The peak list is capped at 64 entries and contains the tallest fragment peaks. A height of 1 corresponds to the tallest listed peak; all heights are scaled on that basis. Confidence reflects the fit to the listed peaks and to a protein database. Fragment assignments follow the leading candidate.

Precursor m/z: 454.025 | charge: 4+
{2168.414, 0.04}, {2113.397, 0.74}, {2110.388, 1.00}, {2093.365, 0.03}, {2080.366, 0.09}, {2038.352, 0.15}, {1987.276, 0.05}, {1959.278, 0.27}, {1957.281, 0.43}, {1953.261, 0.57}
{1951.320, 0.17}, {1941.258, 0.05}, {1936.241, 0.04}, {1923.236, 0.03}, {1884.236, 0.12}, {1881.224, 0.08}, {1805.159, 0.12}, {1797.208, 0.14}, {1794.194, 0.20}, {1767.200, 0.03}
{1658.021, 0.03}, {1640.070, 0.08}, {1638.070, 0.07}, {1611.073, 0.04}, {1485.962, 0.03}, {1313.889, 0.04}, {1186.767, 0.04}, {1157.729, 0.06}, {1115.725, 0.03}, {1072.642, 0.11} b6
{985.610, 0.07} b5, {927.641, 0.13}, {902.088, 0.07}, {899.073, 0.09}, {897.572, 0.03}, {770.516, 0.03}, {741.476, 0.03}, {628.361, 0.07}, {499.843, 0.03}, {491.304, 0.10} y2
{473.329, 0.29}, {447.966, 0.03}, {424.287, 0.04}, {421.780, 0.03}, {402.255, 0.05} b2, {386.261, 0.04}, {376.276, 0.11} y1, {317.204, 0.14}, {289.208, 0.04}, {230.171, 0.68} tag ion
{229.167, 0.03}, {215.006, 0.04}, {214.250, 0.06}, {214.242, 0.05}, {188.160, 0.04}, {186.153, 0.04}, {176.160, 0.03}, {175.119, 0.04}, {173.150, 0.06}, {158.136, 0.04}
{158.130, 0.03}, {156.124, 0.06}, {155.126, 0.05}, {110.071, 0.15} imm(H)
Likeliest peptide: (tmt)-ATPEK(tmt)SLHDK(tmt)
P(correct): 90%
Molecular formula: C72[13C]12H140N17[15N]3O23 | Species: Homo sapiens | Precursor neutral mass: 1812.071 Da | Stretches of unproven order: A1-T2, P3-K5, L7-H8

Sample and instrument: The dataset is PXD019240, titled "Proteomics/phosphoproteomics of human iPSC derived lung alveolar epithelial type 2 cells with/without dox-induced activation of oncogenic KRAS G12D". Species of origin: Homo sapiens. Sample conditions: strain: iPSC line with NKX2-1 GFP and SFTPC tdTomato reporters; material: iPSC-derived alveolar epithelial type 2 cells; genotype: doxycycline-inducible KRAS G12D in AAVS1; extract: whole proteome; tmt mix: doxycycline vs vehicle. Digested with trypsin. Measured on Q Exactive HF-X. Fragment peaks have been charge-reduced to 1+ wherever their charge could be determined.